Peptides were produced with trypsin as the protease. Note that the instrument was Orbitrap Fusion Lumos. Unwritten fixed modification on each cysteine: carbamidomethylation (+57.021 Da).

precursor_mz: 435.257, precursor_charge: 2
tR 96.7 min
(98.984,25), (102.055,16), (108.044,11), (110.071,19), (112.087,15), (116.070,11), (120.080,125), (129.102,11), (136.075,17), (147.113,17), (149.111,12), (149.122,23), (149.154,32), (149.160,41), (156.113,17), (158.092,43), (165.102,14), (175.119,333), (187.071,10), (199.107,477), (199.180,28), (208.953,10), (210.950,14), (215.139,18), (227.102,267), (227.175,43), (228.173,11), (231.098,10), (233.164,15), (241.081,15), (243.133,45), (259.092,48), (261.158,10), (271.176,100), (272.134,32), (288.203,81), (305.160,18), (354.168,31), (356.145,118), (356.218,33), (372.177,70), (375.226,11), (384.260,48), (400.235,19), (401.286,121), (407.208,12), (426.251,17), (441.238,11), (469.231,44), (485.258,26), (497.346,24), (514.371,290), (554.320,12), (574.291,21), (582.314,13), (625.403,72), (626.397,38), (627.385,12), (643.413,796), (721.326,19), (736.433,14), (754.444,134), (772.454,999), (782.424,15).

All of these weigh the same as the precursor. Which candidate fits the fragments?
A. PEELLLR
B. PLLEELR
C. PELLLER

Answer: A
The matched b and y ions number 10 for A, 4 for B and 4 for C.

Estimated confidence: 0.90
Competing matches: PEEILLR 0.05
Identified fragments for the first candidate: y(1) (175.119), y(2) (288.203), y(3) (401.286), y(4) (514.371), y(5) (643.413), y(6) (772.454), b(2) (227.102), b(3) (356.145), b(4) (469.231), b(5) (582.314), y(1)-NH3 (158.092), y(2)-NH3 (271.176), y(3)-NH3 (384.260), y(4)-NH3 (497.346), y(5)-H2O (625.403), y(6)-H2O (754.444), a(2) (199.107), a(5) (554.320), parent-H2O++ (426.251), internal LL-CO (199.180), internal EL-CO (215.139), internal LL (227.175), internal EE-CO (231.098), internal EE-H2O (241.081), internal EL (243.133), internal EE (259.092), internal EEL-H2O (354.168), internal ELL (356.218), internal EEL (372.177), internal EELL (485.258), immonium E (102.055), immonium R-NH3 (112.087)